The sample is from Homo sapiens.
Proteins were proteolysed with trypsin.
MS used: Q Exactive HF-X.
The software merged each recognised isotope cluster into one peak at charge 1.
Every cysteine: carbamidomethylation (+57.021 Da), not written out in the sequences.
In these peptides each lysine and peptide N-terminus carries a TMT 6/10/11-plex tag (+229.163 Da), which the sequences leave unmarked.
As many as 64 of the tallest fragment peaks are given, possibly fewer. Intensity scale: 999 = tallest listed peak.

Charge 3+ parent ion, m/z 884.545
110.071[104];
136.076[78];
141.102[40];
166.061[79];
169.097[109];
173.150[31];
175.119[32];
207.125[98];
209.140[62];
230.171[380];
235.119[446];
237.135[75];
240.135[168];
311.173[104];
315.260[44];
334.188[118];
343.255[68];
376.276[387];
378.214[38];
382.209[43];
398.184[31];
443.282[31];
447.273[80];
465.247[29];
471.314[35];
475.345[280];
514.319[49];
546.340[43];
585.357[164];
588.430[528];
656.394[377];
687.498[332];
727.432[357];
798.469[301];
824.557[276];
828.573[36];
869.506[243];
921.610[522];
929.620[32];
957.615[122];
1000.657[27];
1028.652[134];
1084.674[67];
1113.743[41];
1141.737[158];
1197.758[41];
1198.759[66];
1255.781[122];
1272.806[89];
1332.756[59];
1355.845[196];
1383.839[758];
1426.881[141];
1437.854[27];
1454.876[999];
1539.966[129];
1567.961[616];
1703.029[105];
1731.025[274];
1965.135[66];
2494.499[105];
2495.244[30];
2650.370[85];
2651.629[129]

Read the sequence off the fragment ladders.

The precursor at m/z 884.545 with charge 3+ has a neutral mass of 2650.613 Da.

In the y series, reading runs from the C-terminus and begins at water plus a proton (19.018):
y1 376.276: +357.258 = K(+229.16)
y2 475.345: +99.069 = V
y3 588.430: +113.085 = L/I
y4 687.498: +99.068 = V
y5 824.557: +137.059 = H
y6 921.610: +97.053 = P
y7 1084.674: +163.064 = Y
y8 1197.758: +113.084 = L/I
Going from the last y ion to the whole peptide (MH+): 1453.86 = a gap, left open

b ladder, read from the N-terminal end, beginning with a proton (1.007):
b1 343.255: +342.248 = L/I with the terminal +229.16
b2 471.314: +128.059 = Q
b3 828.573: +357.259 = K(+229.16)
b4 957.615: +129.042 = E
b5 1028.652: +71.037 = A
b6 1141.737: +113.085 = L/I
b7 1198.759: +57.022 = G
b8 1255.781: +57.022 = G
b9 1383.839: +128.058 = Q
b10 1454.876: +71.037 = A
b11 1567.961: +113.085 = L/I
b12 1731.025: +163.064 = Y
b14 1965.135: +234.110 = a gap consistent with A + Y, or F + S, or H + P

Matched to IQKEALGGQALYPHVLVK, 2650.614 Da calc. Telling L from I takes more than these masses.

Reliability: 99%
Identified fragments: 376.276: y1+; 475.345: y2+; 588.430: y3+; 687.498: y4+; 824.557: y5+; 921.610: y6+; 1084.674: y7+; 1197.758: y8+; 343.255: b1+; 471.314: b2+; 828.573: b3+; 957.615: b4+; 1028.652: b5+; 1141.737: b6+; 1198.759: b7+; 1255.781: b8+; 1383.839: b9+; 1454.876: b10+; 1567.961: b11+; 1731.025: b12+; 1965.135: b14+; 1437.854: b10-NH3+; 315.260: a1+; 929.620: a4+; 1000.657: a5+; 1113.743: a6+; 1355.845: a9+; 1426.881: a10+; 1539.966: a11+; 1703.029: a12+; 2651.629: precursor+; 207.125: int(PH-CO); 209.140: int(HV-CO); 235.119: int(PH); 237.135: int(HV); 334.188: int(PHV); 398.184: int(YPH); 447.273: int(PHVL); 546.340: int(PHVLV); 110.071: imm H; 136.076: imm Y; 230.171: intact tag